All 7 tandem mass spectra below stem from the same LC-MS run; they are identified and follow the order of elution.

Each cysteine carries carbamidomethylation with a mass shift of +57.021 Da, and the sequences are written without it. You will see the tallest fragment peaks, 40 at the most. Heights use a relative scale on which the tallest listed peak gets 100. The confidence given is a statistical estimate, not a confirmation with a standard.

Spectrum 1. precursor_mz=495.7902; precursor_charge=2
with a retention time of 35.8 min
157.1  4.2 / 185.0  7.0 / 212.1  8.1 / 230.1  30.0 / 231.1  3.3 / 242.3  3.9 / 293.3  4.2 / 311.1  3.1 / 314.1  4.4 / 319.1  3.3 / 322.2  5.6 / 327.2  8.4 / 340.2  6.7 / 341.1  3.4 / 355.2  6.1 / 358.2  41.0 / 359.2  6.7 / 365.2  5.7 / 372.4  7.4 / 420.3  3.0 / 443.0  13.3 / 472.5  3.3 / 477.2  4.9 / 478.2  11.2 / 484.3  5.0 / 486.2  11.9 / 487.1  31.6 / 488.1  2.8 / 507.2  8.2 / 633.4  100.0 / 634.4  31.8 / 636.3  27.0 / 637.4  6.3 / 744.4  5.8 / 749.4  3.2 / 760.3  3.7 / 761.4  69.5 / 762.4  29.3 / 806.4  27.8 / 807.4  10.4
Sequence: TKQPTIFR
Assignment confidence: highly likely
Close rivals: none
Peak identities: {"633.4": "y5", "761.4": "y6", "358.2": "b3", "634.4": "y5 isotope", "487.1": "precursor-H2O++", "230.1": "b2", "762.4": "y6 isotope", "212.1": "b2-H2O", "340.2": "b3-H2O", "359.2": "b3 isotope", "744.4": "y6-NH3", "322.2": "y2", "157.1": "y1-H2O"}

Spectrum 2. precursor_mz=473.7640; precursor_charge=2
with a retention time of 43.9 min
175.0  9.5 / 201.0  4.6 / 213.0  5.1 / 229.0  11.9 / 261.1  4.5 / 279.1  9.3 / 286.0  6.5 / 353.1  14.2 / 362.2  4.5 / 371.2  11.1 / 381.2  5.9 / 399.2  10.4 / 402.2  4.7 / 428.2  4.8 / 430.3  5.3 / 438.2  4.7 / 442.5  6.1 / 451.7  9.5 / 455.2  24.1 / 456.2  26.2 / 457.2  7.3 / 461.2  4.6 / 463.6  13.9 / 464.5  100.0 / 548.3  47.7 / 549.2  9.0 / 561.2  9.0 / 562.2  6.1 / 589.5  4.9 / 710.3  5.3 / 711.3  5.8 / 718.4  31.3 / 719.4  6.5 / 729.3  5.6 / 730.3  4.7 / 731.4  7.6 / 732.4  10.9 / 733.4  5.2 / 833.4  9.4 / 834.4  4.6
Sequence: IDGISVTNK
Assignment confidence: almost certain
Close rivals: none
Peak identities: {"464.5": "precursor-H2O++", "548.3": "y5", "718.4": "y7", "229.0": "b2", "371.2": "a4", "399.2": "b4", "833.4": "y8", "549.2": "y5 isotope", "286.0": "b3", "719.4": "y7 isotope", "381.2": "b4-H2O", "201.0": "a2", "461.2": "y4", "834.4": "y8 isotope", "362.2": "y3", "261.1": "y2"}

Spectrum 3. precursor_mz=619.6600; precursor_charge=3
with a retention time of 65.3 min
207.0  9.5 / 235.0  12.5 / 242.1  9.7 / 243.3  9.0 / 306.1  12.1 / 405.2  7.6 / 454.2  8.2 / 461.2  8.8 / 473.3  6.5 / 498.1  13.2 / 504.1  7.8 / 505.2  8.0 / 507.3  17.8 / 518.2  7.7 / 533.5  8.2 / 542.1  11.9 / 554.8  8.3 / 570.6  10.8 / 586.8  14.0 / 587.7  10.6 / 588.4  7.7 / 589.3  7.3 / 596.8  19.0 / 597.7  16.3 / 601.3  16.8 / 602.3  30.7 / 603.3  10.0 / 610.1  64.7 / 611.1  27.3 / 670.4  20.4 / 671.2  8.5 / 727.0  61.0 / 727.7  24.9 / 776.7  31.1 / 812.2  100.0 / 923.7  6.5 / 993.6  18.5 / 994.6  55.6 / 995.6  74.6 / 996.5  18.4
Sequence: YAAVLSLYHDQGHIAAK
Assignment confidence: highly likely
Close rivals: none
Peak identities: {"812.2": "y15++", "727.0": "y13++", "776.7": "y14++", "670.4": "y12++", "235.0": "b2", "306.1": "b3", "570.6": "y10++", "207.0": "a2", "588.4": "b6-NH3", "518.2": "b5", "405.2": "b4"}

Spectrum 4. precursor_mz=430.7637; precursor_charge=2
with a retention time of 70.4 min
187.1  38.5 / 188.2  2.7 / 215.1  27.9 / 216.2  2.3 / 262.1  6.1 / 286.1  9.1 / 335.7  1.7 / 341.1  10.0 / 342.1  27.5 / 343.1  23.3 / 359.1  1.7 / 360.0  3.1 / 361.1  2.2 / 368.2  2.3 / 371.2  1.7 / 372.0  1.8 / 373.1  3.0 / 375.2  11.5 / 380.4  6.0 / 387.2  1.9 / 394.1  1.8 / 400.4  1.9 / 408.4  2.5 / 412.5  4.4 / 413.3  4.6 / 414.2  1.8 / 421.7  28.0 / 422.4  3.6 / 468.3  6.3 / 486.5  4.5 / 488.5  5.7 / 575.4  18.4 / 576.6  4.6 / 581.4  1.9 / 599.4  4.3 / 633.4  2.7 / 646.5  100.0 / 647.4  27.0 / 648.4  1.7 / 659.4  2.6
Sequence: TLASILSR
Assignment confidence: almost certain
Close rivals: none
Peak identities: {"646.5": "y6", "187.1": "a2", "421.7": "precursor-H2O++", "215.1": "b2", "647.4": "y6 isotope", "575.4": "y5", "375.2": "y3", "286.1": "b3", "468.3": "b5-H2O", "262.1": "y2", "380.4": "y7++", "576.6": "y5 isotope", "599.4": "b6", "373.1": "b4"}

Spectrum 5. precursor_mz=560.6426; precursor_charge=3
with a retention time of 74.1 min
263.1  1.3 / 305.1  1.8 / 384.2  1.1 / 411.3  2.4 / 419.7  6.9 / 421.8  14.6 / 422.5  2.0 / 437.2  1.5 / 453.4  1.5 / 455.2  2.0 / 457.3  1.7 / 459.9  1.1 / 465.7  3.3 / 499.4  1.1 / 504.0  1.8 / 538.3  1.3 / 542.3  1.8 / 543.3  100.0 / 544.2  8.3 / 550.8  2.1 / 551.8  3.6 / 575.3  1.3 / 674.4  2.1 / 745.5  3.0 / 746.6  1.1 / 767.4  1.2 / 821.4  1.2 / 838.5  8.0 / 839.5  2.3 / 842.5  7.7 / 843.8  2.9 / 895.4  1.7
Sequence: FAHLSPNAPAVDITVK
Assignment confidence: highly likely
Close rivals: none
Peak identities: {"421.8": "y8++", "838.5": "b8", "842.5": "y8", "419.7": "b8++", "745.5": "y7", "839.5": "b8 isotope", "674.4": "y6", "746.6": "y7 isotope"}

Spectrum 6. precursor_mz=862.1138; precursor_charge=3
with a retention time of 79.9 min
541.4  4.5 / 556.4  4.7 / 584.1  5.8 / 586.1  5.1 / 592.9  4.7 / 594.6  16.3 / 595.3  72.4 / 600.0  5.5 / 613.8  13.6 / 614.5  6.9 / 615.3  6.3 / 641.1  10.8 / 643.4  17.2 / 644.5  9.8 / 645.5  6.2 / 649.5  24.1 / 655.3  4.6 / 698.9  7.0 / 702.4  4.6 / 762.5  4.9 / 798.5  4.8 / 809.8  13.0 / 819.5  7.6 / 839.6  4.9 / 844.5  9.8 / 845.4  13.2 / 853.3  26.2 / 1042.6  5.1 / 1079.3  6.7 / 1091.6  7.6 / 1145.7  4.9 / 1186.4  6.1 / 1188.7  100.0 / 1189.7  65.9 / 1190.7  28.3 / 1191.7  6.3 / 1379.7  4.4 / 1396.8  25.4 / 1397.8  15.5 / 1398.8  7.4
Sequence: NVSKGEQIPAMAAVPPTMFPENKK
Assignment confidence: highly likely
Close rivals: none
Peak identities: {"1188.7": "y10", "595.3": "y10++", "1189.7": "y10 isotope", "1396.8": "b14", "649.5": "b13++", "1397.8": "b14 isotope", "613.8": "b12++", "1091.6": "y9", "698.9": "b14++", "1186.4": "y22++", "762.5": "y6", "839.6": "b8-NH3"}

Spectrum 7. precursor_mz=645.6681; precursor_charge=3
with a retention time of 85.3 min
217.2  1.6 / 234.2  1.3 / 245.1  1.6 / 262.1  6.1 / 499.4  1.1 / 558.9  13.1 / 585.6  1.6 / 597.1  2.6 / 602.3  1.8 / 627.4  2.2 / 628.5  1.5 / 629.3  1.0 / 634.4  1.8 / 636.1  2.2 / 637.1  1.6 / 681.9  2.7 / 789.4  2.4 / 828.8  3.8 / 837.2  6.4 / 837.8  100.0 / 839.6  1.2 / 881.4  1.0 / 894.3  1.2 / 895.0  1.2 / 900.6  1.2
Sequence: FNPTICLEQSVEKLEK
Assignment confidence: highly likely
Close rivals: none
Peak identities: {"837.8": "y14++", "558.9": "y14+++", "262.1": "b2", "681.9": "y11++", "789.4": "y13++"}

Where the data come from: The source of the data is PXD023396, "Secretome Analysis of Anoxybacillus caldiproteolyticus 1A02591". Biological source: Thermaerobacillus caldiproteolyticus. Experimental condition: strain: 1A02591; material: culture supernatant (secretome); medium: casein medium (0.3% casein, 0.2% yeast extract, artificial seawater, pH 7.5); time: 12 h growth at 55°C; extract: TCA/acetone precipitated proteins, trypsin digest; genome: JAEILW000000000. The sample was digested using trypsin. The mass spectrometer used was LTQ Orbitrap Elite, with CID as the fragmentation method. MS2 resolution: low (0.5 m/z tolerance).